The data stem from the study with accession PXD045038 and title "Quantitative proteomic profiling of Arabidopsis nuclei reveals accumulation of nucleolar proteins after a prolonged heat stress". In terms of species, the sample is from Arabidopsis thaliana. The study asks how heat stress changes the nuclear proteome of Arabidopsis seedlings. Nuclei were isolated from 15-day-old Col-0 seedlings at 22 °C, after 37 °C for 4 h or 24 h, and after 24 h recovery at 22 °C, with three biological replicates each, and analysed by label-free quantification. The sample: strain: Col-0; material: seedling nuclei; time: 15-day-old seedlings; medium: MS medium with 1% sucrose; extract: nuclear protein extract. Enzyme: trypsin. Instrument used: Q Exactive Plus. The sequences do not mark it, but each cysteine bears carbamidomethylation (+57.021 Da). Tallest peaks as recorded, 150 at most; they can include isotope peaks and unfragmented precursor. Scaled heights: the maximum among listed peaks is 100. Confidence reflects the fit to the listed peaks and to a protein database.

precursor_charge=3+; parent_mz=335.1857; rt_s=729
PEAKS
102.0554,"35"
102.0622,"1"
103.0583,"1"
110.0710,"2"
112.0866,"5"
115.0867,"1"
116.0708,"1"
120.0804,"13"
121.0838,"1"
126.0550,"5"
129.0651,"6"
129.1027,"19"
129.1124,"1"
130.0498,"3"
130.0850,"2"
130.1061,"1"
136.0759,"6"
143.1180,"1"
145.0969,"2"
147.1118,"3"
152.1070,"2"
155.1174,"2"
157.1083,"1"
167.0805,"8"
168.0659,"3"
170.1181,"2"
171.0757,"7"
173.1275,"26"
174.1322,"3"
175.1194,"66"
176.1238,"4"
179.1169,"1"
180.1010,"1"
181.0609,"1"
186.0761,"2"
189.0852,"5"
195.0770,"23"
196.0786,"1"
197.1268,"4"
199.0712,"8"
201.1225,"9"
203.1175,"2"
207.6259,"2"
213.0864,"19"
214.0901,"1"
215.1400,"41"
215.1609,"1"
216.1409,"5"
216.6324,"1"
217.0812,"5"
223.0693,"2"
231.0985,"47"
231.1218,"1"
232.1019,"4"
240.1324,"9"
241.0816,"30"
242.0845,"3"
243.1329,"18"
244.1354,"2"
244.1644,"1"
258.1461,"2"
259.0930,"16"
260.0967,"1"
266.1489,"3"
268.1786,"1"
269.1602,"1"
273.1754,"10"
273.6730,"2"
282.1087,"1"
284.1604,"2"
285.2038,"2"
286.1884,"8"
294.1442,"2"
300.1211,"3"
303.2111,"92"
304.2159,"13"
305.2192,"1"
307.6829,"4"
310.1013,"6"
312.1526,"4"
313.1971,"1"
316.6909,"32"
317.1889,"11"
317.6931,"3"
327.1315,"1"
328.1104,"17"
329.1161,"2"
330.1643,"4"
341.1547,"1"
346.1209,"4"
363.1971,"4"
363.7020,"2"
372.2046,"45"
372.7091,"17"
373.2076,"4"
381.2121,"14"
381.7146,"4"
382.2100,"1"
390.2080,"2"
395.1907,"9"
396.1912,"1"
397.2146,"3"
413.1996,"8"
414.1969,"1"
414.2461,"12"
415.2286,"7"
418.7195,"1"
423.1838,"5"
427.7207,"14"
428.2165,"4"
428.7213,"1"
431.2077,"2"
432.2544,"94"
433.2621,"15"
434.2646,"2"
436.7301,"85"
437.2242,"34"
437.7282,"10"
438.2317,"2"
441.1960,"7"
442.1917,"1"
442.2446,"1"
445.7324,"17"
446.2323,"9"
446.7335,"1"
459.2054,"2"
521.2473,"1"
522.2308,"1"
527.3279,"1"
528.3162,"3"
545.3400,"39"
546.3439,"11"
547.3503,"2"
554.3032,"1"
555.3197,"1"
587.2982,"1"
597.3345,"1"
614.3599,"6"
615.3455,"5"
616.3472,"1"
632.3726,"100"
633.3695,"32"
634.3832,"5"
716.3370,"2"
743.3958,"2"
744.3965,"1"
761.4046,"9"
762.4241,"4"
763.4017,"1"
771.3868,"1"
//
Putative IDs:
1. LEESLEKR	confident
Calculated mass: 1002.5346 Da; Backbone bonds with an ion: 7 of 7; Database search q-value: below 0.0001; Order not shown by the fragments: none
Peaks accounted for: 102.06 (imm(E)), 103.06 (imm(E) isotope), 112.09 (imm(R-NH3)), 129.11 (imm(R)), 157.11 (y1-H2O), 173.13 (int SL-CO), 174.13 (int SL-CO isotope), 175.12 (y1), 176.12 (y1 isotope), 189.09 (int ES-CO), 199.07 (int ES-H2O), 201.12 (int SL), 207.63 (y3-H2O^2), 215.14 (a2), 216.14 (a2 isotope), 216.63 (y3^2), 217.08 (int ES), 231.10 (int EE-CO), 232.10 (int EE-CO isotope), 240.13 (int EK-H2O), 241.08 (int EE-H2O), 242.08 (int EE-H2O isotope), 243.13 (b2), 244.14 (b2 isotope), 258.15 (int EK), 259.09 (int EE), 260.10 (int EE isotope), 273.18 (y4^2), 285.20 (y2-H2O), 286.19 (y2-NH3), 303.21 (y2), 304.22 (y2 isotope), 305.22 (y2 2nd isotope), 307.68 (y5-H2O^2), 312.15 (int ESL-H2O), 316.69 (y5^2), 330.16 (int ESL), 372.20 (y6-H2O^2), 372.71 (y6-H2O^2 isotope), 373.21 (y6-H2O^2 2nd isotope), 381.21 (y6^2), 381.71 (y6^2 isotope), 414.25 (y3-H2O), 415.23 (y3-NH3), 432.25 (y3), 433.26 (y3 isotope), 434.26 (y3 2nd isotope), 436.73 (y7-H2O^2), 437.22 (y7-NH3^2), 437.73 (y7-NH3^2 isotope), 438.23 (y7-NH3^2 2nd isotope), 441.20 (b4-H2O), 445.73 (y7^2), 446.23 (y7^2 isotope), 446.73 (y7^2 2nd isotope), 459.21 (b4), 527.33 (y4-H2O), 528.32 (y4-NH3), 545.34 (y4), 546.34 (y4 isotope), 547.35 (y4 2nd isotope), 614.36 (y5-H2O), 615.35 (y5-NH3), 616.35 (y5-NH3 isotope), 632.37 (y5), 743.40 (y6-H2O), 744.40 (y6-H2O isotope), 761.40 (y6)